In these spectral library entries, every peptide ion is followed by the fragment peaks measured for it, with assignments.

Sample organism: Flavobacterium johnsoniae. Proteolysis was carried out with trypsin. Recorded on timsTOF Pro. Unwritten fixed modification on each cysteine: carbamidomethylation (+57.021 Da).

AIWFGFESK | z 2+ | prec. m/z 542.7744
246.150 14
290.143 14
306.153 15
318.129 26
329.130 13
329.185 20
363.189 23 y3
410.992 12
418.172 22
431.347 23
438.172 34
438.231 18
440.252 19
443.708 36
449.185 31
449.229 23
454.166 14
474.267 22
486.763 34
487.255 20
500.302 21
512.263 21
530.789 27
564.424 34
567.113 6
567.274 40 y5
568.284 36
571.250 13
574.293 15
576.321 17
585.327 22
600.240 18
616.369 32
623.268 13
631.339 10
645.358 19
675.391 23
691.327 22
696.333 20 y6-H2O
697.386 20
701.352 26
701.423 17
709.302 20
713.397 11
714.349 100 y6
716.357 28
728.392 77
728.422 6
736.328 18
749.371 9
754.342 15
755.360 12
830.381 15
875.463 12
877.497 19
883.375 11
900.426 67 y7
901.450 24
907.493 19
914.524 13
922.433 13
945.555 13
957.517 9
988.541 16
Certainty: 99%

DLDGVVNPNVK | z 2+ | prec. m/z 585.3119
246.180 9 y2
254.112 7
271.128 6
272.122 7 int. DGV
275.192 8
283.161 7
291.109 7
318.143 5
340.263 5
344.147 4 b3
371.191 6 int. DGVV
387.142 15
394.390 6
398.192 6
401.165 20 b4
403.006 4
416.041 5
424.260 5
426.206 5
437.224 5
440.249 5 y4-NH3
445.250 6
454.231 11
454.689 8
457.279 20 y4
468.200 7
473.244 16
486.218 6
496.287 7
500.232 22 b5
505.231 4
540.265 4
554.293 5 y5-NH3
570.232 8
571.319 26 y5
587.310 11
590.345 6
602.321 6
639.322 4
649.814 7
654.295 5
670.385 100 y6
679.859 9
700.383 5
726.389 5
760.352 4
761.247 9
769.451 8 y7
771.452 5
778.382 6
780.473 5
781.442 5
786.332 6
826.471 15 y8
829.437 9
841.378 6
921.394 9
924.463 9 y9-NH3
941.505 54 y9
941.530 11
943.507 18
945.531 4
957.473 5
986.546 4
Certainty: 99%

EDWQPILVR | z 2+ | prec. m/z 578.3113
250.683 2 y4++
274.187 1 y2
275.187 2
298.118 3
299.125 1
302.118 1
315.144 5 int. WQ
371.249 1
385.152 6
387.269 8 y3
394.132 2
396.135 3
412.162 1
413.146 5 b3-H2O
430.172 6 int. DWQ
431.151 2 b3
435.253 1
439.253 2
439.754 3
447.743 2
448.184 5
500.349 2 y4
524.191 1
541.211 5 b4-H2O
542.186 1 b4-NH3
542.785 2
559.214 5 b4
570.311 1
574.304 1
580.386 4 y5-NH3
597.407 100 y5
597.430 2
656.264 2 b5
708.436 11 y6-NH3
725.467 13 y6
856.418 1
911.543 5 y7
1026.579 1 y8
Certainty: 99%

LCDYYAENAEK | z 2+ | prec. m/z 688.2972
251.102 10
340.167 13
355.159 17
375.201 10
379.202 12
389.156 13 b3
396.162 12
407.200 9
423.145 10
435.187 14
441.203 12
442.161 17 int. DYY
456.267 19
472.207 9
509.204 9
521.244 9
524.202 12
531.281 12
542.180 16
551.359 16
552.215 10 b4
563.194 13
573.281 15
584.753 14
590.283 21 y5
602.282 14
604.772 13
607.349 10
621.814 12
622.743 10
628.354 27
635.312 15
644.296 14 y6-NH3
647.306 12
661.318 89 y6
663.322 12
667.263 13
670.322 54
670.777 17
679.273 11
679.541 11
680.801 15
685.266 9
690.362 15
690.853 15
692.535 9
715.293 9
718.341 9
741.313 18
750.177 11
758.327 12
765.360 17
783.369 10
790.391 9
807.381 13
809.384 9
824.385 62 y7
827.327 9
854.396 22
915.453 11
955.446 10
988.447 10
1102.472 100 y9
1375.638 40
Certainty: 99%

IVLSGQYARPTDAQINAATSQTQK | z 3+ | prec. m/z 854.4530
273.118 5 int. SGQ
326.241 9 b3
353.219 6
376.218 7 y3
413.272 13 b4
470.299 4 b5
544.255 5
581.296 5
590.199 5
595.307 5 y11++
598.352 9 b6
648.330 5
651.858 15
663.322 4
680.850 4
692.360 17 y6
701.358 11
736.891 6
742.382 4 b14-NH3++
742.887 5 b14-NH3++ isotope
746.032 6 y21+++
750.897 13 b14++
751.394 25
763.394 19 y7
764.403 19
778.373 6
784.734 8
802.919 7
807.457 5
807.943 4
809.456 4
829.921 5
834.423 6 y8
835.431 8
843.428 5
856.066 7
856.456 5 y16-H2O++
865.945 5
891.962 5 y17-H2O++
896.466 7
900.366 7
900.470 17
935.992 4
948.469 39 y9
959.442 4
965.993 4
974.986 5
977.495 6 b19-NH3++
983.015 8
989.562 6
1062.569 8
1063.570 8
1093.555 8 b21++
1121.069 5
1135.078 5 b22-H2O++
1190.626 6
1964.980 10
2092.033 13 y19
2149.077 34 y20
2236.102 57 y21
2349.178 73 y22
2349.186 79
2544.319 24
2561.348 100
Certainty: 99%

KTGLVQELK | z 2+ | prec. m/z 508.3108
208.115 11
214.166 6
240.096 7
260.196 5 y2
276.168 5
284.121 11
313.724 7
357.158 5
368.222 6
371.227 7 y3-H2O
383.708 6
393.143 5
398.201 4
400.216 5
400.261 6 b4
430.138 5
430.213 9
444.679 7
453.235 4
469.276 7
481.314 7 b5-H2O
482.294 4 b5-NH3
485.248 6
486.798 7
499.287 5 y4-H2O
499.308 15 precursor-H2O++
500.295 7
512.232 8
517.298 12 y4
528.285 6
541.303 5
542.302 6
544.221 8
556.286 7
600.352 8
609.325 6
610.361 6 b6-NH3
623.327 6
627.378 4 b6
629.355 6
629.383 6
638.313 4
668.270 7
676.375 4
712.407 4
712.441 5
729.444 4 y6
730.453 4
752.408 4
757.424 4
765.417 5
769.466 5
785.493 4
786.472 41 y7
788.483 9
791.326 5
811.377 8
847.388 4
853.481 9
869.485 5
870.511 7
887.518 34 y8
889.532 10
1015.614 100 precursor
Certainty: 99%